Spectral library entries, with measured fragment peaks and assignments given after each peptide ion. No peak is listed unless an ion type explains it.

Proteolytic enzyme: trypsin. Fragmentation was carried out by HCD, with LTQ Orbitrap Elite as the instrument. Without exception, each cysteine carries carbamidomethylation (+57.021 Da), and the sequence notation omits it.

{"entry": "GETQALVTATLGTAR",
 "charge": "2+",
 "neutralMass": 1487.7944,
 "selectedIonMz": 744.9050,
 "m_z": [175.120, 187.071, 230.114, 301.152, 487.211, 582.288, 600.300, 618.357, 689.393, 790.444, 889.508, 1002.596, 1073.631],
 "RelativeIntensity": [99, 136, 163, 86, 158, 94, 96, 159, 175, 1000, 794, 541, 420],
 "assignment": ["y1", "b2", "int(TQ)", "int(TQA)", "b5", "b6-H2O", "b6", "y6", "y7", "y8", "y9", "y10", "y11"]}
ID confidence: 99%